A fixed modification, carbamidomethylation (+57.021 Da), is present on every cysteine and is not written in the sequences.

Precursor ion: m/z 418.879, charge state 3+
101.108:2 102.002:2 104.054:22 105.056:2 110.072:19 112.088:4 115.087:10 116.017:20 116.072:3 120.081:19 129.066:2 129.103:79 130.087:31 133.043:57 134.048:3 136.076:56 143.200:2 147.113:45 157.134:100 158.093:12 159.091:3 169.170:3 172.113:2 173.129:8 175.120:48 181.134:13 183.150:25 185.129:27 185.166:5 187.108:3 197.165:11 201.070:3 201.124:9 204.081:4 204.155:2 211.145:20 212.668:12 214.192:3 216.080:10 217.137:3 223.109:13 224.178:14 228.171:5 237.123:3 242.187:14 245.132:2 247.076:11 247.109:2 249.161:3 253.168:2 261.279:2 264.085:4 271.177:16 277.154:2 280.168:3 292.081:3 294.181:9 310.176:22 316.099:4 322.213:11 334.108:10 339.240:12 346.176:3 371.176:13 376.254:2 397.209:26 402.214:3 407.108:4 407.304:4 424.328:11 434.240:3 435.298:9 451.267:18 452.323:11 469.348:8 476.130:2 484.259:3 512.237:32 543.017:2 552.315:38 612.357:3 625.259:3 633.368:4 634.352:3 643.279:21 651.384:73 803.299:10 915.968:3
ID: KLPICMDSYK (confident)
Formula: C55H91N13O16S2
Calculated mass: 1253.6148 Da
Matched intensity: 45%
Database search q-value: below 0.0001
Species: Neurospora crassa
Observed mass: 1253.615 Da
Annotated peaks:
147.113	y1
310.176	y2
397.209	y3
512.237	y4
643.279	y5
803.299	y6
242.187	b2
339.240	b3
452.323	b4
612.357	b5
129.103	y1-H2O
130.087	y1-NH3
625.259	y5-H2O
224.178	b2-H2O
322.213	b3-NH3
435.298	b4-NH3
101.108	a1
214.192	a2
424.328	a4
316.099	internal-MDS-H2O
334.108	internal-MDS
371.176	internal-PIC
407.108	internal-CMD
484.259	internal-LPIC
104.054	M immonium
133.043	C(cam) immonium
136.076	Y immonium
105.056	M immonium isotope
134.048	C(cam) immonium isotope

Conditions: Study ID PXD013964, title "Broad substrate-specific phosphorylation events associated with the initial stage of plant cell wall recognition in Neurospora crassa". This sample is of Neurospora crassa origin. Recorded for this sample: strain: FGSC 2489; genotype: wild type; medium: Vogel's salts, pre-grown on 2% sucrose; treatment: cellobiose; dose: 0.5%; time: 2 minute. Peptides were generated by digestion with trypsin. The mass spectrometer used for acquisition was Q Exactive.